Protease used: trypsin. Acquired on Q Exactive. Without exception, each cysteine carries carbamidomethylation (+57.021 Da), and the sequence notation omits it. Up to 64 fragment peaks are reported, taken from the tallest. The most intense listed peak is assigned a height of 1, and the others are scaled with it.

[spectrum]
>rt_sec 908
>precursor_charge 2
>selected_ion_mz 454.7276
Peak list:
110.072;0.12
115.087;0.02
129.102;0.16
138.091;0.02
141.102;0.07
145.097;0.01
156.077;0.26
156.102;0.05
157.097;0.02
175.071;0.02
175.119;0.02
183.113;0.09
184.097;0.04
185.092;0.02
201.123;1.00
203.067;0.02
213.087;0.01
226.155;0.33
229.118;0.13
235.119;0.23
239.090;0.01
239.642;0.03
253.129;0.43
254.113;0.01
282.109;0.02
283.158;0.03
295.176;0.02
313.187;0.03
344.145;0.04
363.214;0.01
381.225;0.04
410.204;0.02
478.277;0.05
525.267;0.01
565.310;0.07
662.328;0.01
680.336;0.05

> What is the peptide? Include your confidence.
{"DLDSPKPH": 0.99}

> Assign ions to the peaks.
201.12 = a2, 253.13 = y2, 226.16 = PK internal, 156.08 = y1, 235.12 = y2-H2O, 229.12 = b2, 110.07 = imm(H), 565.31 = y5, 478.28 = y4, 680.34 = y6, 344.15 = b3, 381.23 = y3, 313.19 = SPK internal, 239.64 = y4++, 283.16 = y5++, 175.07 = DS-CO internal, 203.07 = DS internal, 185.09 = SP internal, 295.18 = SPK-H2O internal, 157.10 = SP-CO internal, 363.21 = y3-H2O, 662.33 = y6-H2O

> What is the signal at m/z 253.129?
m/z 253.129 = y2; the last 2 residues (PH), charge 1+.

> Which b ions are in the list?
b2 and b3.

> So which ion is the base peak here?
m/z 201.123 is due to a2, that is, the first 2 residues (DL), charge 1+, minus CO.

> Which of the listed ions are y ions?
y1, y2, y3, y4, y5 and y6.